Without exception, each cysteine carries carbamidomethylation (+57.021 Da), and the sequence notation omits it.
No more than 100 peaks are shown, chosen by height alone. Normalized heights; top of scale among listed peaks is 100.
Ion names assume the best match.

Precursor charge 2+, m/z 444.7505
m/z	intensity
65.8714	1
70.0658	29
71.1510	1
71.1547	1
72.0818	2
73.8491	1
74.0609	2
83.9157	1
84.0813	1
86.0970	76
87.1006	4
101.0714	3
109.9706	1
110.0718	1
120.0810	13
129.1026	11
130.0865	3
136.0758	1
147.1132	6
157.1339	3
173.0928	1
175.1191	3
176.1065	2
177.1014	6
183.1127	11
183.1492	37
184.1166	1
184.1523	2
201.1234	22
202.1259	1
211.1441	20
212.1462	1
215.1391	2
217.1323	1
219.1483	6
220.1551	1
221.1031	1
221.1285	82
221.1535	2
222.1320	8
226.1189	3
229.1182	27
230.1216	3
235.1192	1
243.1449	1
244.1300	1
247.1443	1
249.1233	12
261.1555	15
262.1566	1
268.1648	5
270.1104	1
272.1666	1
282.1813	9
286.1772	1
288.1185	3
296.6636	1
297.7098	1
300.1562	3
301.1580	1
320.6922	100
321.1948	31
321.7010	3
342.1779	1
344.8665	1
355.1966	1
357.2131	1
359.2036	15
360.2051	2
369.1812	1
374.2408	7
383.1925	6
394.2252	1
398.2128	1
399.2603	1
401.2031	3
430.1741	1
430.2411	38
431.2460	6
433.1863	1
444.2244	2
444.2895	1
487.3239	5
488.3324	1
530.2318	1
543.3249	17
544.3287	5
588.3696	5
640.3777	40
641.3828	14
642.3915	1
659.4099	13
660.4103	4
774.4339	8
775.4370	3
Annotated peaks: imm(P) 70.07, a1 74.06, imm(L/I) 86.10, imm(L/I) M+1 87.10, imm(F) 120.08, y1 175.12, internal PL-28 183.15, internal PL-28 M+1 184.15, internal PL 211.14, internal PL M+1 212.15, a2 221.13, a2 M+1 222.13, b2 249.12, y5^2 272.17, internal PLA 282.18, y6^2 320.69, y6^2 M+1 321.19, y3-17 342.18, y3 359.20, y3 M+1 360.21, y7^2 394.23, y4 430.24, y4 M+1 431.25, y5 543.32, y5 M+1 544.33, y6 640.38, y6 M+1 641.38, y6 M+2 642.39
Peptide candidates: {"TFPLAPSR": "confident"}
Molecular formula: C41H65N11O11 | Backbone bonds with an ion: 6 of 7 | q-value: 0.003 | Source protein: NADH dehydrogenase [ubiquinone] 1 beta subcomplex subunit 5, mitochondrial (PSYICH_LOCUS14134, A0A9P0D599) | Species: Psylliodes chrysocephalus

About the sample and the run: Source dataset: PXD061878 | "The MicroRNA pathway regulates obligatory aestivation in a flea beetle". The origin of the sample is Psylliodes chrysocephalus. Sample conditions: material: whole body, adult females (pool of 4). The peptides come from proteins digested with trypsin. Setup: Q Exactive, HCD.